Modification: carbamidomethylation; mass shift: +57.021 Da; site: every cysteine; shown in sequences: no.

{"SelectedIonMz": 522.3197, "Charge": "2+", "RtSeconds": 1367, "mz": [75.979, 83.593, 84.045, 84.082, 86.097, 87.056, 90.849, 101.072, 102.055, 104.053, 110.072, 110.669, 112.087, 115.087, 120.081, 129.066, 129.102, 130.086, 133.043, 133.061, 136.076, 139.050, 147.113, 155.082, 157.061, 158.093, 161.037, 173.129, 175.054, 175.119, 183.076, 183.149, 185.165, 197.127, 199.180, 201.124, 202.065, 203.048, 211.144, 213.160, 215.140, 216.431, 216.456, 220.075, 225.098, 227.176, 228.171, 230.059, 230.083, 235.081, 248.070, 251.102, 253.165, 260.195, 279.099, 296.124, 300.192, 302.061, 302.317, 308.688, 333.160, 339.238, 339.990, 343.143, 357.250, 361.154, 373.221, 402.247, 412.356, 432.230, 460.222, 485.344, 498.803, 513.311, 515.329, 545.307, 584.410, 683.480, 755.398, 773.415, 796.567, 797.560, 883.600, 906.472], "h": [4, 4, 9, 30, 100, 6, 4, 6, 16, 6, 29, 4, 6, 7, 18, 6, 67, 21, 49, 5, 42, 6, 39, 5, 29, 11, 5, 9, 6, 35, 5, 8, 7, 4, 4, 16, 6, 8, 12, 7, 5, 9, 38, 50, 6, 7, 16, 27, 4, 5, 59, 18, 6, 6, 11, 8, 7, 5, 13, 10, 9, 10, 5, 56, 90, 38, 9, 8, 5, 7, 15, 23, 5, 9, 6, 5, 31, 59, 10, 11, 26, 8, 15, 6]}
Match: CSIVVKPLK
Reliability: good
Could also be: CSLVVKPLK (speculative)
Modifications: only the fixed ones; Intensity explained: 64%; Measured neutral mass: 1042.625 Da; Order not shown by the fragments: none
Peaks accounted for (best match): y1 at 147.113, y2 at 260.195, y3 at 357.250, y4 at 485.344, y5 at 584.410, y6 at 683.480, y7 at 796.567, y8 at 883.600, b2 at 248.070, b3 at 361.154, b4 at 460.222, y1-H2O at 129.102, y1-NH3 at 130.086, y3-H2O at 339.238, b2-H2O at 230.059, b3-H2O at 343.143, a1 at 133.043, a2 at 220.075, a3 at 333.160, a4 at 432.230, parent-H2O++ at 513.311, int(SI-CO) at 173.129, int(PL-CO) at 183.149, int(IV-CO) at 185.165, int(SI) at 201.124, int(PL) at 211.144, int(IV) at 213.160, int(VK) at 228.171, int(SIV) at 300.192, immonium K-NH3 at 84.082, immonium L/I at 86.097

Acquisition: Sample: Giardia duodenalis assemblage B. Sample details: strain: WBC6; material: trophozoites; genotype: wild type (untransfected); medium: modified TYI-S-33. Proteins were proteolysed with trypsin. Fragmentation: HCD; instrument: Q Exactive HF.